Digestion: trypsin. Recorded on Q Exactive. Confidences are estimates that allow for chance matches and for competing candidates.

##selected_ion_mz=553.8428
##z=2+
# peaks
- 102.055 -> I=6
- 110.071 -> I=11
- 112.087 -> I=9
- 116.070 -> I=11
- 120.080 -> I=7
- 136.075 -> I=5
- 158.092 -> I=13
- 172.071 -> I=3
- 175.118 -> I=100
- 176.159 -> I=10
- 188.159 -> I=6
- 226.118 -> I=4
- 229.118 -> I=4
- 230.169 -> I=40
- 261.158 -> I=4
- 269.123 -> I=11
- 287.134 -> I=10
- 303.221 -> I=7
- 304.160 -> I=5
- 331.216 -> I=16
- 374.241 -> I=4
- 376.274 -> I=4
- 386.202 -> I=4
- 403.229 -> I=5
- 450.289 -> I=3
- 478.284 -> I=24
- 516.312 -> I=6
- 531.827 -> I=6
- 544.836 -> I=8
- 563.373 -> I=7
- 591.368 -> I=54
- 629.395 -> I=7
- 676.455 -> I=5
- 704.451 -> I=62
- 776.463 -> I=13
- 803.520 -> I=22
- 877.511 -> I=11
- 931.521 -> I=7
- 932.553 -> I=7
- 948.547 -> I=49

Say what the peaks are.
{"175.118": "y1", "304.160": "y2", "403.229": "y3", "516.312": "y4", "629.395": "y5", "776.463": "y6", "331.216": "b1", "478.284": "b2", "591.368": "b3", "704.451": "b4", "803.520": "b5", "932.553": "b6", "158.092": "y1-NH3", "287.134": "y2-NH3", "386.202": "y3-NH3", "303.221": "a1", "450.289": "a2", "563.373": "a3", "676.455": "a4", "544.836": "prec-H2O(2+)", "229.118": "int. VE", "261.158": "int. FL", "374.241": "int. FLL", "102.055": "imm. E", "112.087": "imm. R-NH3", "120.080": "imm. F", "230.169": "intact tag"}

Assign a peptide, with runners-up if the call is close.
#1 [TMT6plex]-TFLLVER (almost certain, 99%)

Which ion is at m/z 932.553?
m/z 932.553 is due to b6, that is, the first 6 residues (TFLLVE), charge 1+.